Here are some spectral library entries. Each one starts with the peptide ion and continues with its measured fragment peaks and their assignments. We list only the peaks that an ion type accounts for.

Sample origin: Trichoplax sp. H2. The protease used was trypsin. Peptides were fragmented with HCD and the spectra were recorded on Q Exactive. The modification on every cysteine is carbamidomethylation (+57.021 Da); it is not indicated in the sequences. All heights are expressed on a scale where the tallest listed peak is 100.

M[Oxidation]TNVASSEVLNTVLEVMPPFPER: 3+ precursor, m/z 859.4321
(183.112,3) [int(TV-H2O)], (185.163,6) [int(VL-CO)], (201.123,11) [int(TV)], (213.158,4) [int(VL)], (215.137,7) [int(LE-CO)], (228.133,6) [int(LN)], (243.132,13) [int(LE)], (249.089,13) [b(2)], (323.169,4) [y(5)^2], (363.133,3) [b(3)]
(371.695,24) [y(6)^2], (401.212,16) [y(3)], (462.201,17) [b(4)], (533.238,6) [b(5)], (645.331,14) [y(5)], (725.358,3) [y(6)-NH3], (742.384,100) [y(6)], (873.423,24) [y(7)], (935.410,8) [b(9)], (972.490,15) [y(8)]
(1048.488,8) [b(10)], (1101.531,15) [y(9)], (1214.617,21) [y(10)]
Reliability: 0.99

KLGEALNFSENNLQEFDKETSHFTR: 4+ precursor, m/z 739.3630
(217.079,8) [int(SE)], (228.133,21) [int(LN)], (229.092,16) [int(NN)], (234.122,14) [int(NF-CO)], (235.106,8) [int(FS)], (242.147,14) [int(LQ)], (258.107,26) [int(QE)], (262.117,8) [int(NF)], (276.165,19) [y(2)], (280.650,13) [y(4)^2]
(371.189,22) [int(LQE)], (423.235,38) [y(3)], (428.248,14) [b(4)], (499.284,37) [b(5)], (503.258,25) [y(8)^2], (560.289,24) [y(4)], (612.368,44) [b(6)], (634.298,28) [y(10)^2], (647.326,23) [y(5)], (659.320,18) [b(12)^2]
(689.817,22) [y(11)-H2O^2], (698.823,55) [y(11)^2], (709.391,25) [b(7)-NH3], (726.413,100) [b(7)], (731.347,19) [y(6)-NH3], (748.369,30) [y(6)], (753.843,24) [y(12)-H2O^2], (754.341,75) [y(12)-NH3^2], (762.854,49) [y(12)^2], (819.396,46) [y(13)^2]
(859.396,8) [y(7)-H2O], (873.477,31) [b(8)], (876.420,22) [y(14)^2], (877.410,43) [y(7)], (924.929,15) [y(15)-NH3^2], (925.431,23) [y(15)-NH3^2 M+1], (933.437,47) [y(15)^2], (942.491,8) [b(9)-H2O], (960.501,15) [b(9)], (989.452,19) [y(16)-NH3^2]
(997.953,29) [y(16)^2], (1005.508,28) [y(8)], (1032.963,20) [y(17)-NH3^2], (1041.475,39) [y(17)^2], (1089.551,20) [b(10)], (1120.531,8) [y(9)], (1203.597,17) [b(11)], (1267.592,17) [y(10)], (1317.625,15) [b(12)], (1396.635,8) [y(11)]
Reliability: 0.99

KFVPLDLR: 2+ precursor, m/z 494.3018
(70.066,39) [imm(P)], (72.081,15) [imm(V)], (84.081,26) [imm(K-NH3)], (86.097,100) [imm(L/I)], (88.040,1) [imm(D)], (101.108,1) [a(1)], (120.081,5) [imm(F)], (158.092,2) [y(1)-NH3], (175.119,6) [y(1)], (259.143,2) [b(2)-NH3]
(288.202,11) [y(2)], (357.227,2) [b(3)-H2O], (375.237,2) [b(3)], (613.364,9) [y(5)], (712.433,3) [y(6)]
Reliability: 0.85
Not ruled out: ANVLVTELK with an M+1 precursor, probability 0.05

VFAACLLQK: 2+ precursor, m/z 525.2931
(84.045,15) [imm(Q-NH3)], (84.081,20) [imm(K-NH3)], (86.097,99) [imm(L/I)], (101.071,6) [imm(Q)], (120.081,100) [imm(F)], (129.102,27) [y(1)-H2O], (130.086,8) [y(1)-NH3], (147.113,15) [y(1)], (191.118,5) [int(FA-CO)], (199.180,11) [int(LL-CO)]
(219.114,3) [int(FA)], (219.149,54) [a(2)], (227.175,4) [int(LL)], (247.144,25) [b(2)], (258.144,7) [y(2)-NH3], (275.171,7) [y(2)], (303.112,5) [int(AAC)], (318.180,4) [b(3)], (345.159,3) [int(ACL)], (388.255,8) [y(3)]
(416.195,7) [int(AACL)], (661.370,8) [y(5)], (732.406,14) [y(6)], (803.444,30) [y(7)]
Reliability: 0.99

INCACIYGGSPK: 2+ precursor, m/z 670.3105
(129.102,45) [y(1)-H2O], (130.086,7) [y(1)-NH3], (133.043,62) [imm(C(cam))], (136.076,48) [imm(Y)], (147.113,11) [y(1)], (200.139,30) [a(2)], (204.081,9) [int(CA-CO)], (211.108,30) [b(2)-NH3], (226.156,8) [y(2)-H2O], (228.134,99) [b(2)]
(232.075,24) [int(CA)], (244.166,83) [y(2)], (249.159,9) [int(IY-CO)], (275.081,32) [int(NC)], (277.152,8) [int(IY)], (331.197,11) [y(3)], (346.118,9) [int(NCA)], (371.140,9) [b(3)-NH3], (388.167,52) [b(3)], (392.105,9) [int(CAC)]
(445.239,69) [y(5)], (459.206,11) [b(4)], (608.301,77) [y(6)], (721.387,31) [y(7)], (881.415,100) [y(8)], (952.450,86) [y(9)], (1112.485,67) [y(10)], (1226.526,8) [y(11)]
Reliability: 0.99